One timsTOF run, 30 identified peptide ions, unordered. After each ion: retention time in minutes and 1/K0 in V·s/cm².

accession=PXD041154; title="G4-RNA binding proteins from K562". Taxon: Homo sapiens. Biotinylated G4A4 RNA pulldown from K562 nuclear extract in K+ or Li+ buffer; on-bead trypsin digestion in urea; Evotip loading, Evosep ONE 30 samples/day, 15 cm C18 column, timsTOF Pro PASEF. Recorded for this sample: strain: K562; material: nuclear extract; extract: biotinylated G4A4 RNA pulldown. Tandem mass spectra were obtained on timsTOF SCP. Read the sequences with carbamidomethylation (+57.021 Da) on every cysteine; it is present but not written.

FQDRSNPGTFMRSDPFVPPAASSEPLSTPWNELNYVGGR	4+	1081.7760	38.7	0.946
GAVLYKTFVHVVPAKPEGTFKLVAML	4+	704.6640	35.7	1.013
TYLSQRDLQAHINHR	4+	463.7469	16.0	0.711
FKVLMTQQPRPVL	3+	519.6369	26.0	0.771
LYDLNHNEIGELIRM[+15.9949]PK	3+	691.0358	28.6	0.969
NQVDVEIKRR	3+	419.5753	10.9	0.682
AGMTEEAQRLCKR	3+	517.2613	13.4	0.786
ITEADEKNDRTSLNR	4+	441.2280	9.5	0.767
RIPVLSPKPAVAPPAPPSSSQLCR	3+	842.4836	21.4	0.978
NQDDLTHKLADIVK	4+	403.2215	25.9	0.751
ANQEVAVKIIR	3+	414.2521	16.6	0.752
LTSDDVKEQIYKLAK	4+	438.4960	28.4	0.767
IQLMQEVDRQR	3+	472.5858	20.0	0.750
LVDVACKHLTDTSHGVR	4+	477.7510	14.1	0.786
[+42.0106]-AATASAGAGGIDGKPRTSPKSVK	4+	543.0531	11.7	0.870
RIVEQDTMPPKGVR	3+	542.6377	12.4	0.850
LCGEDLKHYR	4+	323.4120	13.1	0.667
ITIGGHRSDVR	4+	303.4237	10.4	0.668
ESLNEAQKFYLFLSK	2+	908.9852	36.5	1.174
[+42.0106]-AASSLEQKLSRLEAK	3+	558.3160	29.8	0.814
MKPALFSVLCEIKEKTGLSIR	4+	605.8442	38.7	0.865
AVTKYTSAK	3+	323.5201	6.5	0.690
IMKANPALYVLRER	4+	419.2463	23.0	0.767
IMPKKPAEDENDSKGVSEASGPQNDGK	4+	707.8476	10.6	0.947
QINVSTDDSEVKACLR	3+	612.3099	19.7	0.888
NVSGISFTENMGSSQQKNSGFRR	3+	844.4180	20.5	1.000
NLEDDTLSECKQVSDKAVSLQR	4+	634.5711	24.3	0.913
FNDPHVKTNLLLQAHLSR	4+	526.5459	22.2	0.858
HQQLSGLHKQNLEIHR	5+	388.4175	12.1	0.708
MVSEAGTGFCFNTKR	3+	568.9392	21.1	0.888